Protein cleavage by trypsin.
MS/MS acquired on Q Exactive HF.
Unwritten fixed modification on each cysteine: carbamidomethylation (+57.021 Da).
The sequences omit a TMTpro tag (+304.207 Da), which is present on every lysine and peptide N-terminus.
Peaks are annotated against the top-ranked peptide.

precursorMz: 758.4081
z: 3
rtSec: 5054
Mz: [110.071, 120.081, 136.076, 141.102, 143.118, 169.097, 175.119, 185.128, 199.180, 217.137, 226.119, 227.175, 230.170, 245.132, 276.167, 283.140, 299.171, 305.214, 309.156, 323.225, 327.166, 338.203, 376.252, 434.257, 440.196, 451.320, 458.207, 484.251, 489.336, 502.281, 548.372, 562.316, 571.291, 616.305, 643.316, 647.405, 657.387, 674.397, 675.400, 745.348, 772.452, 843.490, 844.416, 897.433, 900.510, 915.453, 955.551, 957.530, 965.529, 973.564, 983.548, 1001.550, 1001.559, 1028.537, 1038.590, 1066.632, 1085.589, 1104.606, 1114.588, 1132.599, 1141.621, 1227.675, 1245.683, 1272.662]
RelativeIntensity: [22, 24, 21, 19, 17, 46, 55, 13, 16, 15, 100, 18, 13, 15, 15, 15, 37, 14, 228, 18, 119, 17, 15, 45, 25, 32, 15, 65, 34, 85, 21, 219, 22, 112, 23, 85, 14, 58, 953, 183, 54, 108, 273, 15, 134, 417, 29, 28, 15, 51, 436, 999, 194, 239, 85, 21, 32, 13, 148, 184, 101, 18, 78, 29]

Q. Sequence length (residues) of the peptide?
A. Its length is 18 residues.

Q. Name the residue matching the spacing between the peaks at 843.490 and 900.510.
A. The difference is 57.020, which corresponds to glycine (G), residue mass 57.021.

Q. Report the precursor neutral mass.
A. 2272.202 Da, the result of (m/z minus 1.00728) times 3.

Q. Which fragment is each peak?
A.
y1	175.119
y2	276.167
y5	616.305
y6	745.348
y7	844.416
y8	915.453
y9	1028.537
y10	1141.621
y11	1272.662
b1	434.257
b2	562.316
b3	675.400
b4	772.452
b5	843.490
b6	900.510
b7	1001.559
b8	1132.599
b9	1245.683
y4-NH3	484.251
b3-H2O	657.387
b7-H2O	983.548
b8-H2O	1114.588
b9-H2O	1227.675
a3	647.405
a7	973.564
a8	1104.606
int PA-CO	141.102
int PA	169.097
int LA	185.128
int LL-CO	199.180
int ML-CO	217.137
int PQ	226.119
int LL	227.175
int ML	245.132
int PQT-H2O	309.156
int PQT	327.166
int PAGTM	458.207
int PAGTML	571.291
whole tag	305.214

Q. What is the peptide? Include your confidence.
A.
1) EQIPAGTMLLAVEDPQTR (confidence 99%)

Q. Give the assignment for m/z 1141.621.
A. The identity of the m/z 1141.621 peak is y10: the last 10 residues (LLAVEDPQTR), charge 1+.

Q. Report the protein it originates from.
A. Fucose kinase (Fcsk, A0ABK0LNN2), residues 85 to 102.

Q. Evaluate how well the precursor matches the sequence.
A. Theoretical m/z 758.4092; mass error -1.5 ppm.